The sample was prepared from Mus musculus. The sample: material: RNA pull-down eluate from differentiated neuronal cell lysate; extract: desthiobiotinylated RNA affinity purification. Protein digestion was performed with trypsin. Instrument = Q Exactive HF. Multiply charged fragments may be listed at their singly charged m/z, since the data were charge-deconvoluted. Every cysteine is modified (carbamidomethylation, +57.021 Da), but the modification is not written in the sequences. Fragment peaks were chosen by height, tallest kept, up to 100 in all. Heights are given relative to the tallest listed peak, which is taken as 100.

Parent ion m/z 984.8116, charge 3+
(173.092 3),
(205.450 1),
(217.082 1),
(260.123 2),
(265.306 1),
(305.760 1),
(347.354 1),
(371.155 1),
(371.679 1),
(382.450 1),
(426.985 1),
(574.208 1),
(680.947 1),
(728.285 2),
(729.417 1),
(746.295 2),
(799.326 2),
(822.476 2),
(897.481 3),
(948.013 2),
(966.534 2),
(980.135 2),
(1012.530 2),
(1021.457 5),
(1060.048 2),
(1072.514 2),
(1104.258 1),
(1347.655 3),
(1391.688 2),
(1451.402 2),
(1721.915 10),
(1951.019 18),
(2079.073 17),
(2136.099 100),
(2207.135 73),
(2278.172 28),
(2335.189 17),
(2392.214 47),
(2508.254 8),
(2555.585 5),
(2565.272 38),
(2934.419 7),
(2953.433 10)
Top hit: TASEGDGGAAGGAGTAGGRPMSVAGSPLSPGPVR
Reliability: 0.90
Chemical formula: C120H198N40O45S
Precursor mass error: -0.9 ppm
Explained intensity: 76%
Cleavages seen: 12 of 33
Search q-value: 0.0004
Protein: Insulin receptor substrate 2 (Irs2, P81122)
Location: 360-393
Species: Mus musculus
Measured neutral mass: 2951.413 Da
Order not fixed by the main ion series: T1-A2, E4-D6, G12-A13, G14-A16, G17-A24, G25-S26, P27-R34
Peaks accounted for:
173.092 → b2
217.082 → internal SE
260.123 → b3
371.155 → b4-H2O
728.285 → b9-H2O
746.295 → b9
799.326 → b10-H2O
822.476 → y8
966.534 → y10
1060.048 → y24-NH3^2
1721.915 → y18
1951.019 → y21
2079.073 → y23
2136.099 → y24
2207.135 → y25
2278.172 → y26
2335.189 → y27
2392.214 → y28